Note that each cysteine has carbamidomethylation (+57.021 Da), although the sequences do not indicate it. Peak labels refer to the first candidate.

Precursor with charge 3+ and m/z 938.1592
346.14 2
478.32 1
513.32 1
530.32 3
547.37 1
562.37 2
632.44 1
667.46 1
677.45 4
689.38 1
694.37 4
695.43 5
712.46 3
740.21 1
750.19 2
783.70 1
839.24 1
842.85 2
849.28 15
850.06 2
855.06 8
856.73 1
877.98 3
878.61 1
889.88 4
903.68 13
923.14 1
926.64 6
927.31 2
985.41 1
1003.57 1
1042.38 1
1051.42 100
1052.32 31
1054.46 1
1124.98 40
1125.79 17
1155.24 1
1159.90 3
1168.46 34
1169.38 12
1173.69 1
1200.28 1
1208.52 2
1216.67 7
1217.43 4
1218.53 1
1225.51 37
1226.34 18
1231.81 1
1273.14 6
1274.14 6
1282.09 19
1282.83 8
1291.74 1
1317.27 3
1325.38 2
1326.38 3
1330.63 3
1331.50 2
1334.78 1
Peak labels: [(1051.42, "y19 2+"), (1124.98, "y20 2+"), (1168.46, "y21 2+"), (1225.51, "y22 2+"), (1282.09, "y23 2+"), (712.46, "b6"), (927.31, "b17 2+"), (346.14, "b3-H2O"), (694.37, "b6-H2O"), (849.28, "y23-NH3 3+ or y23-H2O 3+")]
Match: YSLNSFPILTLSVSSDKDNLQELTK (confidence 99%)
Calculated monoisotopic mass: 2811.4542 Da; Matched intensity: 55%; Bond coverage: 6 of 24; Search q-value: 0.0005; Protein: Swarming motility protein SwrC (swrC, O31501); Residues: 130-154; Taxon: Bacillus subtilis; Measured neutral mass: 2811.456 Da; Order not shown by the fragments: Y1-S2, P7-K17, D18-K25

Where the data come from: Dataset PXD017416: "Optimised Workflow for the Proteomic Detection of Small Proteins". Sample organism: Bacillus subtilis subsp. subtilis str. 168. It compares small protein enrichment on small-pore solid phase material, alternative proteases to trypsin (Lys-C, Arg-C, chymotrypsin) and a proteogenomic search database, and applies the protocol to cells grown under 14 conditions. Experimental condition: strain: 168 trp+; material: cells; extract: trypsin digest; method: LTQ Orbitrap Elite, CID. The proteins underwent trypsin digestion. Method used for fragmentation: CID. Low-resolution MS/MS; allow 0.5 m/z on fragment masses.